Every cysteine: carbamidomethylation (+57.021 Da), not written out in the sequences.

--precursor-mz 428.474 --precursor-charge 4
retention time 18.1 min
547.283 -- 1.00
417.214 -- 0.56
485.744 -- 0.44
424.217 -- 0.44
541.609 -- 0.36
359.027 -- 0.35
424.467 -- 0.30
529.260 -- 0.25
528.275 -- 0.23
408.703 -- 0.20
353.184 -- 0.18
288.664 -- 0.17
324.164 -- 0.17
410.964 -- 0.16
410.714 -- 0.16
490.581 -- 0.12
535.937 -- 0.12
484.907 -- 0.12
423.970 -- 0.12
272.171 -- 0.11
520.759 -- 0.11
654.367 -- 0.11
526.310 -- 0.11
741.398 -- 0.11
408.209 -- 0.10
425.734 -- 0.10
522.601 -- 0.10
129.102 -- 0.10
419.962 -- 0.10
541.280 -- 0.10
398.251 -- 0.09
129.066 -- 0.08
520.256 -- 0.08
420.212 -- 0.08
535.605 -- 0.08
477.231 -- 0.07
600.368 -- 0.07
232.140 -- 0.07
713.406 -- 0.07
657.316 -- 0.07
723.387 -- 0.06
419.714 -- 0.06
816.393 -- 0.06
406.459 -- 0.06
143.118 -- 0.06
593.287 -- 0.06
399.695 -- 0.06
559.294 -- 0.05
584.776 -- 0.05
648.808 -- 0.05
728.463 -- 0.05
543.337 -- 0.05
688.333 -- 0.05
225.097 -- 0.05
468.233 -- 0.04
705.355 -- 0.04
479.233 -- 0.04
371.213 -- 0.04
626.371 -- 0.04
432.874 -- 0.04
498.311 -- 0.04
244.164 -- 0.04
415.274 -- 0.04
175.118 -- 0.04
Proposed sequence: AGLRQQSHQESTRGR 0.99
Modified residues: none
Formula: C67H115N29O24
Calculated monoisotopic mass: 1709.8670 Da
Share of listed intensity explained: 70%
Backbone bonds with an ion: 12 of 14
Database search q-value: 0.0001
Protein match: Filaggrin (FLG, P20930)
Location: 443-457
Organism: Homo sapiens
Observed mass: 1709.867 Da
Ions assigned: 129.066 b2, 175.118 y1, 225.097 internal SH, 232.140 y2, 288.664 y5++, 324.164 y8+++, 353.184 y6++, 371.213 y3-NH3, 398.251 b4, 408.703 y7-NH3++, 410.714 y14++++, 410.964 y14++++ M+1, 417.214 y7++, 423.970 precursor-H2O++++, 424.217 precursor-NH3++++, 424.467 precursor-NH3++++ M+1, 477.231 y8-NH3++, 485.744 y8++, 490.581 y12+++, 498.311 a5, 520.256 y9-H2O++, 526.310 b5, 528.275 y13+++, 529.260 y9++, 547.283 y14+++, 559.294 y5-NH3, 584.776 y10-NH3++, 593.287 y10++, 626.371 a6, 648.808 y11-NH3++, 654.367 b6, 657.316 y11++, 688.333 y6-NH3, 713.406 a7, 723.387 b7-H2O, 741.398 b7, 816.393 y7-NH3

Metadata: Source species: Homo sapiens. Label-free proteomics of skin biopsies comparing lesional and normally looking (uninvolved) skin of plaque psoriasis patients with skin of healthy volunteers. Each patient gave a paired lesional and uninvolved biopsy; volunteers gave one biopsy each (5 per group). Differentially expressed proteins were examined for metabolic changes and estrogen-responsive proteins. Conditions of this sample: material: healthy skin; clinical group: healthy volunteer. Proteins were proteolysed with trypsin. The instrument in this experiment was Q Exactive; ions were fragmented by HCD.